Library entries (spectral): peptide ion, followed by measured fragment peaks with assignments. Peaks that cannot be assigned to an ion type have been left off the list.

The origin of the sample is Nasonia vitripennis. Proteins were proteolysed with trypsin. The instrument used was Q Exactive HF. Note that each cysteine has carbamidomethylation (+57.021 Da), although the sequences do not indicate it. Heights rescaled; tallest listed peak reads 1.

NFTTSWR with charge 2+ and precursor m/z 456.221
BEGIN PEAKS
mz 74.061; relInt 0.25; id imm(T)
mz 87.056; relInt 0.14; id a1
mz 112.087; relInt 0.02; id imm(R-NH3)
mz 120.081; relInt 1.00; id imm(F)
mz 158.092; relInt 0.06; id y1-NH3
mz 159.092; relInt 0.04; id imm(W)
mz 175.119; relInt 0.29; id y1
mz 234.123; relInt 0.64; id a2
mz 245.092; relInt 0.06; id b2-NH3
mz 262.119; relInt 0.09; id b2
mz 361.198; relInt 0.04; id y2
mz 448.229; relInt 0.10; id y3
mz 549.276; relInt 0.22; id y4
mz 632.312; relInt 0.02; id y5-H2O
mz 650.320; relInt 0.45; id y5
END PEAKS
ID confidence: secure

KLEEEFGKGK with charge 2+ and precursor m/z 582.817
BEGIN PEAKS
mz 84.081; relInt 0.61; id imm(K-NH3)
mz 86.097; relInt 0.12; id imm(L/I)
mz 101.107; relInt 0.08; id a1
mz 129.102; relInt 1.00; id y1-H2O
mz 130.086; relInt 0.09; id y1-NH3
mz 147.112; relInt 0.11; id y1
mz 186.124; relInt 0.14; id y2-H2O
mz 204.134; relInt 0.26; id y2
mz 224.175; relInt 0.03; id b2-H2O
mz 242.185; relInt 0.08; id b2
mz 332.228; relInt 0.04; id y3
mz 371.229; relInt 0.02; id b3
mz 389.246; relInt 0.04; id y4
mz 536.318; relInt 0.07; id y5
mz 573.812; relInt 0.14; id precursor-H2O^2
mz 574.302; relInt 0.24; id precursor-NH3^2
mz 665.361; relInt 0.04; id y6
mz 776.376; relInt 0.08; id b6
mz 794.395; relInt 0.12; id y7
mz 905.437; relInt 0.03; id y8-H2O
mz 906.436; relInt 0.04; id y8-NH3
mz 923.438; relInt 0.28; id y8
mz 961.496; relInt 0.04; id b8
mz 1018.513; relInt 0.04; id b9
mz 1036.537; relInt 0.26; id y9
END PEAKS
ID confidence: secure

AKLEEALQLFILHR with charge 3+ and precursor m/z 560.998
BEGIN PEAKS
mz 120.081; relInt 0.90; id imm(F)
mz 157.133; relInt 0.06; id internal AL-CO
mz 175.119; relInt 0.45; id y1
mz 183.112; relInt 0.08; id b2-NH3
mz 185.128; relInt 0.04; id internal AL
mz 200.139; relInt 0.44; id b2
mz 215.139; relInt 0.10; id internal LE-CO
mz 233.164; relInt 0.23; id internal LF-CO
mz 242.149; relInt 0.06; id internal LQ
mz 243.133; relInt 0.18; id internal LE
mz 261.158; relInt 0.11; id internal LF
mz 269.676; relInt 0.07; id y4^2
mz 295.152; relInt 0.03; id y2-NH3
mz 295.211; relInt 0.07; id b3-H2O
mz 312.116; relInt 0.03; id internal EEA-H2O
mz 312.177; relInt 0.29; id y2
mz 313.223; relInt 0.06; id b3
mz 330.128; relInt 0.06; id internal EEA
mz 343.208; relInt 0.10; id y5^2
mz 372.175; relInt 0.07; id internal LEE
mz 378.215; relInt 0.05; id b7^2
mz 399.751; relInt 0.05; id y6^2
mz 408.233; relInt 0.03; id y3-NH3
mz 425.261; relInt 0.66; id y3
mz 443.212; relInt 0.13; id internal LEEA
mz 455.272; relInt 0.16; id y7-NH3^2
mz 538.345; relInt 0.75; id y4
mz 553.301; relInt 0.05; id b5-H2O
mz 571.312; relInt 0.08; id b5
mz 614.349; relInt 0.04; id a6
mz 620.359; relInt 0.04; id y10^2
mz 624.331; relInt 0.05; id b6-H2O
mz 642.345; relInt 0.35; id b6
mz 668.388; relInt 0.04; id y5-NH3
mz 685.414; relInt 1.00; id y5
mz 741.429; relInt 0.14; id y12^2
mz 755.436; relInt 0.27; id b7
mz 798.497; relInt 0.69; id y6
mz 865.486; relInt 0.02; id b8-H2O
mz 866.466; relInt 0.08; id b8-NH3
mz 883.489; relInt 0.32; id b8
mz 909.533; relInt 0.36; id y7-NH3
mz 926.554; relInt 0.29; id y7
mz 996.571; relInt 0.15; id b9
mz 1039.636; relInt 0.12; id y8
mz 1110.681; relInt 0.05; id y9
mz 1143.635; relInt 0.04; id b10
mz 1239.713; relInt 0.05; id y10
END PEAKS
ID confidence: secure

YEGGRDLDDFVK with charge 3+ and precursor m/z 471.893
BEGIN PEAKS
mz 102.055; relInt 0.06; id imm(E)
mz 120.081; relInt 0.22; id imm(F)
mz 129.102; relInt 0.26; id y1-H2O
mz 130.086; relInt 0.21; id y1-NH3
mz 136.075; relInt 1.00; id imm(Y)
mz 147.112; relInt 0.32; id y1
mz 197.127; relInt 0.07; id y3^2
mz 228.172; relInt 0.02; id y2-H2O
mz 246.181; relInt 0.20; id y2
mz 265.118; relInt 0.26; id a2
mz 293.112; relInt 0.06; id b2
mz 393.250; relInt 0.06; id y3
mz 508.274; relInt 0.02; id y4
mz 561.282; relInt 0.32; id y10^2
mz 616.798; relInt 0.06; id y11-H2O^2
mz 625.802; relInt 0.20; id y11^2
END PEAKS
ID confidence: secure

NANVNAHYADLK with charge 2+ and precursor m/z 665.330
BEGIN PEAKS
mz 129.102; relInt 1.00; id y1-H2O
mz 130.086; relInt 0.19; id y1-NH3
mz 136.075; relInt 0.20; id imm(Y)
mz 147.112; relInt 0.32; id y1
mz 186.086; relInt 0.20; id b2
mz 260.196; relInt 0.22; id y2
mz 300.131; relInt 0.07; id b3
mz 599.307; relInt 0.05; id y11-H2O^2
mz 608.301; relInt 0.08; id y11^2
mz 656.319; relInt 0.27; id precursor-H2O^2
mz 656.812; relInt 0.31; id precursor-NH3^2
mz 817.410; relInt 0.06; id y7
mz 931.469; relInt 0.15; id y8
END PEAKS
ID confidence: secure